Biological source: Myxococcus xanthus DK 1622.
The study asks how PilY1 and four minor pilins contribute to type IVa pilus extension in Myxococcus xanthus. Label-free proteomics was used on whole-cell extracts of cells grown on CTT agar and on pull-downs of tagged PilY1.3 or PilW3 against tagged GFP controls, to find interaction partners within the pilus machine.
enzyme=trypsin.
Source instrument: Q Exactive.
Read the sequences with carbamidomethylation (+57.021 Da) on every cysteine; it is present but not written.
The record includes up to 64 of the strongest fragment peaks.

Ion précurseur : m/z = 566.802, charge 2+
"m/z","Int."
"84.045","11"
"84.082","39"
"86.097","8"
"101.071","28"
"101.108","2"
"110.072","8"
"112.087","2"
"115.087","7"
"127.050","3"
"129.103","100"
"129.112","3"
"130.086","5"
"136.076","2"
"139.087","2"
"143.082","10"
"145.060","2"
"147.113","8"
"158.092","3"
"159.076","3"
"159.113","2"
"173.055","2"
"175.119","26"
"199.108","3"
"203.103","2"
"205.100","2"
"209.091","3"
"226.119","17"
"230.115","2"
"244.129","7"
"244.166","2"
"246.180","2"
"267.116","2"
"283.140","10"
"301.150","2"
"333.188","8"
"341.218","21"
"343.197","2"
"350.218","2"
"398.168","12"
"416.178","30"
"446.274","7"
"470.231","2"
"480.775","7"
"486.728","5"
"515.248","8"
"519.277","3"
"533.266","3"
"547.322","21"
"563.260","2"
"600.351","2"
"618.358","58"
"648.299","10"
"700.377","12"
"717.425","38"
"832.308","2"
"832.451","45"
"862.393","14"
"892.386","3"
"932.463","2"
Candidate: GDKDVATISAR
Match confidence: almost certain
Monoisotopic mass: 1131.5884 Da
Matched intensity: 54%
Bonds covered: 8 of 10
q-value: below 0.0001
Order not shown by the fragments: G1-D2, S9-A10
What each peak is: imm. K-NH3 = 84.082, imm. L/I = 86.097, imm. K = 101.108, imm. R-NH3 = 112.087, imm. R = 129.112, a2 = 145.060, y1-NH3 = 158.092, int. SA = 159.076, b2 = 173.055, y1 = 175.119, int. DK = 244.129, b3-H2O = 283.140, b3 = 301.150, y3 = 333.188, int. KDV = 343.197, b4-H2O = 398.168, b4 = 416.178, y4 = 446.274, y9^2+ = 480.775, b5 = 515.248, y5 = 547.322, y6-H2O = 600.351, y6 = 618.358, y7 = 717.425, y8 = 832.451